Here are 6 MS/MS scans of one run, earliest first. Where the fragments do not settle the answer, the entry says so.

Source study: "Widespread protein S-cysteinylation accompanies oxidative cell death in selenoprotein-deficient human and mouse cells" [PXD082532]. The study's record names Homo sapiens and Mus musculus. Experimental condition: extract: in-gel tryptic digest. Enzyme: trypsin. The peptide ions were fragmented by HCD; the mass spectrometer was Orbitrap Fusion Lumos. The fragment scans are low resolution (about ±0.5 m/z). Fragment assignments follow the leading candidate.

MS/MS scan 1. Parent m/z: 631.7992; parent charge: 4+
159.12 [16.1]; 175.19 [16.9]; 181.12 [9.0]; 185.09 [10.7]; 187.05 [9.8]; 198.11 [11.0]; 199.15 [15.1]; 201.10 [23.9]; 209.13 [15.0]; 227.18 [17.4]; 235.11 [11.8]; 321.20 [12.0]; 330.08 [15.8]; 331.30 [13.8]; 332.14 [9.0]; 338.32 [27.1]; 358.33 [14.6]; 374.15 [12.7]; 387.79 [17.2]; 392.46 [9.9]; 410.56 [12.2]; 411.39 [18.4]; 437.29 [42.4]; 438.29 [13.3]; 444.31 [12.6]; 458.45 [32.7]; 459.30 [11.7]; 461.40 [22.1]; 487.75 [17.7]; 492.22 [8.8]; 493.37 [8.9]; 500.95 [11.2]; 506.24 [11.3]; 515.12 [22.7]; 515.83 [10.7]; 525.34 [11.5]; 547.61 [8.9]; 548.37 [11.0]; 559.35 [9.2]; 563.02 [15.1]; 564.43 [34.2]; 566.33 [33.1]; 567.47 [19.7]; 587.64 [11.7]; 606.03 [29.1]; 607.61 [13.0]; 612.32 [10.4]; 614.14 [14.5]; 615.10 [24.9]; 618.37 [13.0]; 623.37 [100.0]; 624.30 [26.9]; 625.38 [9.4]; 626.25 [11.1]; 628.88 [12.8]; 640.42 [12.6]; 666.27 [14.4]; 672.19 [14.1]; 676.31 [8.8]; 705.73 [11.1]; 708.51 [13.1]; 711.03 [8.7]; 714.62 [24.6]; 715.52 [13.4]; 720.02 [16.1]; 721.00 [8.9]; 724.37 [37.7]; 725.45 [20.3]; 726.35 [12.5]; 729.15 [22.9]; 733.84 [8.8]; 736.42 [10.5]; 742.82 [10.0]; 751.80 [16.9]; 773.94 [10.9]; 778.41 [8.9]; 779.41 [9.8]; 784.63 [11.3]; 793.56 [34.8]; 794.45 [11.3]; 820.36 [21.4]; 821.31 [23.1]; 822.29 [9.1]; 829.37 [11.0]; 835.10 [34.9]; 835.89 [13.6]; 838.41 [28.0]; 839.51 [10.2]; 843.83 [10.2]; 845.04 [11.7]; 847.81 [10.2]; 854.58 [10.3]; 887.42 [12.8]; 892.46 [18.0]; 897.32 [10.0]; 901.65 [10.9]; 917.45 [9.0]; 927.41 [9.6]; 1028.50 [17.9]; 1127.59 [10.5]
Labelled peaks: 175.19 -> y1+ +R, 338.32 -> y2+ +Y, 437.29 -> y3+ +V, 566.33 -> y4+ +E, 623.37 -> y5+ +G, 724.37 -> y6+ +T, 838.41 -> y7+ +N, 778.41 -> b7+, 458.45 -> b8++ +H, 1028.50 -> b9+ +I, 1127.59 -> b10+ +V, 564.43 -> b10++, 615.10 -> b11++ +T, 729.15 -> b12++ +C[Nethylmaleimide], 793.56 -> b13++ +E, 321.20 -> y2-NH3+, 835.10 -> b14-H2O++, 227.18 -> a2+, 438.29 -> y3+ M+1, 624.30 -> y5+ M+1, 725.45 -> y6+ M+1, 839.51 -> y7+ M+1
Proposed sequence: [Acetyl]-VLHEAEGHIVTC[Nethylmaleimide]ETNTGEVYR
Posterior probability: 0.75
Could also be: something unlisted 0.25

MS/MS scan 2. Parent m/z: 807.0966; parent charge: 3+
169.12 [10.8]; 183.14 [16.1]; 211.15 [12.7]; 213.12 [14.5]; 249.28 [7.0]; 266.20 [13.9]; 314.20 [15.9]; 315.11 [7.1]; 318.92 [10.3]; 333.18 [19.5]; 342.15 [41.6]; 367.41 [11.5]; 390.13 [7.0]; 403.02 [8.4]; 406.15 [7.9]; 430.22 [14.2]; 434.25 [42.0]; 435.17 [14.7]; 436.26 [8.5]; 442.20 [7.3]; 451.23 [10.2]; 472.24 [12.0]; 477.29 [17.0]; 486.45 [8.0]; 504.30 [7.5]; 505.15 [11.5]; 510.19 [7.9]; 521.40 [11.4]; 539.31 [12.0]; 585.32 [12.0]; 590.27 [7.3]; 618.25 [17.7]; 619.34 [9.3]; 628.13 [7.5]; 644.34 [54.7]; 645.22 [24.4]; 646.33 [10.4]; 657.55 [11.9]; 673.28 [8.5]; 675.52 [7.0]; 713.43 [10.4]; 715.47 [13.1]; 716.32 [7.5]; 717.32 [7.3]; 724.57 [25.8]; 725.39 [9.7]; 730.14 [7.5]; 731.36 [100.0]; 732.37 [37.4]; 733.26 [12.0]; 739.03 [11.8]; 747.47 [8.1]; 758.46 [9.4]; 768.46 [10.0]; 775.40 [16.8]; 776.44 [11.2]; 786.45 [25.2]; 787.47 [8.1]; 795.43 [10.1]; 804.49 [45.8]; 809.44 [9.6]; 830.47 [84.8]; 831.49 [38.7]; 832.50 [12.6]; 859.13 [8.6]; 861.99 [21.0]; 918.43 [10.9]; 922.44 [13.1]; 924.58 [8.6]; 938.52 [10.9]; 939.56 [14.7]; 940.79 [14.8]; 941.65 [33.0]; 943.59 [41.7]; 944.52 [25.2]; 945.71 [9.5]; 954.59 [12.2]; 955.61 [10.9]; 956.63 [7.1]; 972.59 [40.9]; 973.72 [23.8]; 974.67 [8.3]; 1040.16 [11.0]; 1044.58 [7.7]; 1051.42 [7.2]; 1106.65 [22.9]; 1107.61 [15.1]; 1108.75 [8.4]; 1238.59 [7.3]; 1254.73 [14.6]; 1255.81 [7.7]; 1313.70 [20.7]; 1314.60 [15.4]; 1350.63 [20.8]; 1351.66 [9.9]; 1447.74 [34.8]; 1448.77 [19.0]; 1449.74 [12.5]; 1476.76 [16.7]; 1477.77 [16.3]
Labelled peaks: no ion series assigned
Proposed sequence: unknown

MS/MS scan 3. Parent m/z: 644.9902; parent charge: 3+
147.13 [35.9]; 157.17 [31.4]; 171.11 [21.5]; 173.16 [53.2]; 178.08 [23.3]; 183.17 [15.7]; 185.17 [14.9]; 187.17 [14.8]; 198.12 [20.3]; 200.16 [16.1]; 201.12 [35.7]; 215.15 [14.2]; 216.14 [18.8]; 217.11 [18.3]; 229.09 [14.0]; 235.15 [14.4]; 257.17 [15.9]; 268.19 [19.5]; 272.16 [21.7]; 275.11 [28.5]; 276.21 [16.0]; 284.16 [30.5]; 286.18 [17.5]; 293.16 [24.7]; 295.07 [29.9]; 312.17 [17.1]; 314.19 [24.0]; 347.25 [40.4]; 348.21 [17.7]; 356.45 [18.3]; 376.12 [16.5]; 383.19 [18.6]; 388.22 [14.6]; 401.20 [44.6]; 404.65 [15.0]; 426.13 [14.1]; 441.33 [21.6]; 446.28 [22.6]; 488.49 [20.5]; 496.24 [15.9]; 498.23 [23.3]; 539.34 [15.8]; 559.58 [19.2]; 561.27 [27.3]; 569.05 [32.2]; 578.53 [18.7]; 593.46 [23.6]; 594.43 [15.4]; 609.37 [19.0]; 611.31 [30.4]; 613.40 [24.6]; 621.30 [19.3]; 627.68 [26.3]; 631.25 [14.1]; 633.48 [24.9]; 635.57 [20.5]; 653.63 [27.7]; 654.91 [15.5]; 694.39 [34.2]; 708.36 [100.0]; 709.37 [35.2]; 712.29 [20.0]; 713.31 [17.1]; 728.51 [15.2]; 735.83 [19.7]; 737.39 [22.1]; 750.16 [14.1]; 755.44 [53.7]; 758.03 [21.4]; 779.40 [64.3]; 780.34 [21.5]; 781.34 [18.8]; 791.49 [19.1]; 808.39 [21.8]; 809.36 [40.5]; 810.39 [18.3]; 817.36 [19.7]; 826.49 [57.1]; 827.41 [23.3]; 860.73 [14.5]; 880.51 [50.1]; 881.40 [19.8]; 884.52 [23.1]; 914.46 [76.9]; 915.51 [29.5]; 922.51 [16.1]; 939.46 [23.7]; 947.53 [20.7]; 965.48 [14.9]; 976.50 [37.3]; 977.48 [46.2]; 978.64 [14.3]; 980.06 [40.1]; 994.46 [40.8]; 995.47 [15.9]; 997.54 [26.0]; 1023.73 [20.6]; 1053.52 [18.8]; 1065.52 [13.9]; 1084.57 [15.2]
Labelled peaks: 147.13 -> y1+ +K, 276.21 -> y2+ +E, 347.25 -> y3+ +A, 446.28 -> y4+ +V, 561.27 -> y5+ +D, 708.36 -> y6+ +F, 779.40 -> y7+ +A, 880.51 -> y8+ +T, 994.46 -> y9+ +N, 171.11 -> b1+ +[Acetyl]-K, 286.18 -> b2+ +D, 401.20 -> b3+ +D, 201.12 -> b3++, 498.23 -> b4+ +P, 712.29 -> b6+ +LT, 826.49 -> b7+ +N, 939.46 -> b8+ +L, 1053.52 -> b9+ +N, 613.40 -> b11++ +TA, 268.19 -> b2-H2O+, 383.19 -> b3-H2O+, 694.39 -> b6-H2O+, 808.39 -> b7-H2O+, 809.36 -> b7-NH3+, 611.31 -> b5+ or y11++, 709.37 -> y6+ M+1, 780.34 -> y7+ M+1, 810.39 -> b7-NH3+ M+1, 827.41 -> b7+ M+1, 881.40 -> y8+ M+1, 995.47 -> y9+ M+1
Proposed sequence: [Acetyl]-KDDPLTNLNTAFDVAEK
Posterior probability: 0.90

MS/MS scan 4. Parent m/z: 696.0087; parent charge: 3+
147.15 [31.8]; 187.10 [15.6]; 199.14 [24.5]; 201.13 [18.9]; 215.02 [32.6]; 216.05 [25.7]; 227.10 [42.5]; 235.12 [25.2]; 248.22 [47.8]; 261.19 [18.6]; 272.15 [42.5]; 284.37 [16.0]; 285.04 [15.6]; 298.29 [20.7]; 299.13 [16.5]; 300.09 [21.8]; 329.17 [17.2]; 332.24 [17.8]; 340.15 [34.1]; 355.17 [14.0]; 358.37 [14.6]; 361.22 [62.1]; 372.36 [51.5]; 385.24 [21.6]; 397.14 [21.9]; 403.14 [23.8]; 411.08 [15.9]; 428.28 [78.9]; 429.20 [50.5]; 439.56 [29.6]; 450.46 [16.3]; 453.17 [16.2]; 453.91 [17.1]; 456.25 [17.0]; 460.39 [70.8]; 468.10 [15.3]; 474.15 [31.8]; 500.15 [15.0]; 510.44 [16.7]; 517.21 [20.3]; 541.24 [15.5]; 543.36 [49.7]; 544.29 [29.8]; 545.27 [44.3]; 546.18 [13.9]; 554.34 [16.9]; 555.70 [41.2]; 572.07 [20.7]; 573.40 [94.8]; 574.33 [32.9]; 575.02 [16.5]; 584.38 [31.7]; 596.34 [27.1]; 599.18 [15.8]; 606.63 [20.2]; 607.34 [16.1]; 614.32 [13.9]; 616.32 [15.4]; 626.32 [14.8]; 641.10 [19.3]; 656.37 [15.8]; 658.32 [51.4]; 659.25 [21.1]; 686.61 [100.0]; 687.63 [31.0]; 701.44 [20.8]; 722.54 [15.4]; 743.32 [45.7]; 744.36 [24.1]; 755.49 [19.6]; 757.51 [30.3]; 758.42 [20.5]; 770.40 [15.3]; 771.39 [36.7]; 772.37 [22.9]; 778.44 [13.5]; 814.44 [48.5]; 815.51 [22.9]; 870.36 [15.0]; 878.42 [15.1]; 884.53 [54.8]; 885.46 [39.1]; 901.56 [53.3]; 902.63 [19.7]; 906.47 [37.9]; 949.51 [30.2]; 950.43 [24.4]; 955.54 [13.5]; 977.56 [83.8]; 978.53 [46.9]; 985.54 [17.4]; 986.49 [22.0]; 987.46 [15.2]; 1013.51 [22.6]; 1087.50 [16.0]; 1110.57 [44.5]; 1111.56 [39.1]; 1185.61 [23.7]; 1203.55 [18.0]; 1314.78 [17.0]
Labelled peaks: 428.28 -> y4+, 543.36 -> y5+ +D, 656.37 -> y6+ +I, 770.40 -> y7+ +N, 884.53 -> y8+ +N, 985.54 -> y9+ +T, 300.09 -> b2+ +AC[Nethylmaleimide], 658.32 -> b6+, 986.49 -> b9+ +LSQ, 1314.78 -> b12+ +ITN, 955.54 -> b18++, 272.15 -> a2+, 771.39 -> b7+ or b14++, 659.25 -> b6+ M+1, 885.46 -> y8+ M+1, 987.46 -> b9+ M+1
Proposed sequence: AC[Nethylmaleimide]ADATLSQITNNIDPVGR selected as M+2
Posterior probability: 0.90

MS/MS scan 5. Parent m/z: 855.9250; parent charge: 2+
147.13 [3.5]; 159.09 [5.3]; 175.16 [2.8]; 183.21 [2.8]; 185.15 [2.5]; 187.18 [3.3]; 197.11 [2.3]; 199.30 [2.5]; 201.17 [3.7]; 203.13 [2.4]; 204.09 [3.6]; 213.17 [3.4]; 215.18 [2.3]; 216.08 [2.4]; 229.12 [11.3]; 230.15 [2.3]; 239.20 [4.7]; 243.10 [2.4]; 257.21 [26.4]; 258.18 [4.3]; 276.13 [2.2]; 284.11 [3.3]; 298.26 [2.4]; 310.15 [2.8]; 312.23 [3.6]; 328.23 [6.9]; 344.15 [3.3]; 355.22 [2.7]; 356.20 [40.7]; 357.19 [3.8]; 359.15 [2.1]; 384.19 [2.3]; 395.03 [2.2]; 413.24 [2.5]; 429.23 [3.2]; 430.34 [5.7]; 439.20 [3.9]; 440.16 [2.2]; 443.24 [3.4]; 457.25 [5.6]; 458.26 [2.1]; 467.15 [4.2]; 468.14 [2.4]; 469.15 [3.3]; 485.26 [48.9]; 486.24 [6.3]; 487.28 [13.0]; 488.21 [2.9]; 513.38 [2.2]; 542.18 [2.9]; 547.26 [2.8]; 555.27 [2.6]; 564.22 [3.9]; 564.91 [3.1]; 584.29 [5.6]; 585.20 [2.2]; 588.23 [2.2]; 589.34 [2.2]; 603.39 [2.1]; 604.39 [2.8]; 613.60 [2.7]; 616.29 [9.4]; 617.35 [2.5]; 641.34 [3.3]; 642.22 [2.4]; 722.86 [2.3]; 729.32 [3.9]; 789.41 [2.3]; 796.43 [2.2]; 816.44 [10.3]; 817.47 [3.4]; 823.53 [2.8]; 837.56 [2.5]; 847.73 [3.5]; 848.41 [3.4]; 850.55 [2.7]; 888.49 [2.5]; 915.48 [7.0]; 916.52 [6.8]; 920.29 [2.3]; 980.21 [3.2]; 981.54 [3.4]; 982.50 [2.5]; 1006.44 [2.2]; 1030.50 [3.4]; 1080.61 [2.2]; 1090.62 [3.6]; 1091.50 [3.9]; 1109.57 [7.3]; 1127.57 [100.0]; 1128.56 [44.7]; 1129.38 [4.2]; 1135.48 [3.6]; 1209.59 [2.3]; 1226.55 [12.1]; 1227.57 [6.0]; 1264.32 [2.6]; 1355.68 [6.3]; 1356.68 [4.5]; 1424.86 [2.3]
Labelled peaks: 147.13 -> y1+ +K, 204.09 -> y2+ +G, 430.34 -> y4+ +PE, 487.28 -> y5+ +G, 616.29 -> y6+ +E, 729.32 -> y7+ +L, 816.44 -> y8+ +S, 915.48 -> y9+ +V, 1030.50 -> y10+ +D, 1127.57 -> y11+ +P, 1226.55 -> y12+ +V, 1355.68 -> y13+ +E, 257.21 -> b2+ +[Acetyl]-VD, 356.20 -> b3+ +V, 485.26 -> b4+ +E, 584.29 -> b5+ +V, 796.43 -> b7+ +PD, 982.50 -> b9+ +VS, 187.18 -> y2-NH3+, 413.24 -> y4-NH3+, 1109.57 -> y11-H2O+, 1209.59 -> y12-NH3+, 239.20 -> b2-H2O+, 467.15 -> b4-H2O+, 229.12 -> a2+, 328.23 -> a3+, 457.25 -> a4+, 357.19 -> b3+ M+1, 486.24 -> b4+ M+1, 488.21 -> y5+ M+1, 585.20 -> b5+ M+1, 617.35 -> y6+ M+1, 817.47 -> y8+ M+1, 1128.56 -> y11+ M+1, 1227.57 -> y12+ M+1, 1356.68 -> y13+ M+1
Proposed sequence: [Acetyl]-VDVEVPDVSLEGPEGK
Posterior probability: 0.85
Could also be: something unlisted 0.15

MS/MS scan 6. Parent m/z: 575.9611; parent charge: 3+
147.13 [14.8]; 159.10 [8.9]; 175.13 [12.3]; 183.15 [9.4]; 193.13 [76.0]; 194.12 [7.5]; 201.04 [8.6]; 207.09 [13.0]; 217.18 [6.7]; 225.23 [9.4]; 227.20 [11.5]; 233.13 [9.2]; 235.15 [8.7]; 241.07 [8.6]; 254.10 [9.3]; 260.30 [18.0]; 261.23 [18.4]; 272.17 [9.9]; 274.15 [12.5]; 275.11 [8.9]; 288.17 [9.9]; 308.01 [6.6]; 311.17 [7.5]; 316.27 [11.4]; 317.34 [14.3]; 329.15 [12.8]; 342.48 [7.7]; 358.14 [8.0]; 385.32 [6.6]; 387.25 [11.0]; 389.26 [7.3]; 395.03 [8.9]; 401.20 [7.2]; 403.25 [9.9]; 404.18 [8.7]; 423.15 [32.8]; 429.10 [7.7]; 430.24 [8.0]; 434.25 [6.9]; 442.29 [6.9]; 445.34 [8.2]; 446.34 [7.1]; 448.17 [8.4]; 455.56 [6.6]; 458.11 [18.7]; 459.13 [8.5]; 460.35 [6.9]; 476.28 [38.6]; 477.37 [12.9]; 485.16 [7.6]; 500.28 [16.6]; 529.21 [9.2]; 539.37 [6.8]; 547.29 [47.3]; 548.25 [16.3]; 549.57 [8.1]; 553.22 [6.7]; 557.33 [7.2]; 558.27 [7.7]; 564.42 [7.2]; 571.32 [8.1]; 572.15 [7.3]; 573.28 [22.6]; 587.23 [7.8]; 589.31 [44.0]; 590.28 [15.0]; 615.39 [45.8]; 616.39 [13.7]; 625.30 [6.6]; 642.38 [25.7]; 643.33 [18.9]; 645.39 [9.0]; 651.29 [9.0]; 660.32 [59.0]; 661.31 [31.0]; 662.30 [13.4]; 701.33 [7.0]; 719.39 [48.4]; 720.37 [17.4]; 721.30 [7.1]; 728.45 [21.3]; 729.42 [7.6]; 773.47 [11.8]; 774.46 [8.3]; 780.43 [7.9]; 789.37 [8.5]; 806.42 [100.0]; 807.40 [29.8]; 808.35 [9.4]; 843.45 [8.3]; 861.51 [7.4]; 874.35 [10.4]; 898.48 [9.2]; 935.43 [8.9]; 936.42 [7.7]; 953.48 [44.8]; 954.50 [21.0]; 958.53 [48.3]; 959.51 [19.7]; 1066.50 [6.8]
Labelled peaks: 147.13 -> y1+ +K, 260.30 -> y2+ +I, 389.26 -> y3+ +E, 547.29 -> y5+ +TG, 274.15 -> y5++, 719.39 -> y7+ +GD, 806.42 -> y8+ +S, 953.48 -> y9+ +F, 1066.50 -> y10+ +L, 272.17 -> b2+ +[Acetyl]-TQ, 329.15 -> b3+ +G, 476.28 -> b4+ +F, 589.31 -> b5+ +L, 660.32 -> b6+ +A, 773.47 -> b7+ +L, 701.33 -> y7-H2O+, 789.37 -> y8-NH3+, 254.10 -> b2-H2O+, 311.17 -> b3-H2O+, 571.32 -> b5-H2O+, 642.38 -> b6-H2O+, 548.25 -> y5+ M+1, 661.31 -> b6+ M+1, 720.37 -> y7+ M+1, 807.40 -> y8+ M+1, 954.50 -> y9+ M+1
Proposed sequence: [Acetyl]-TQGFLALFSGDTGEIK
Posterior probability: 0.75
Could also be: something unlisted 0.25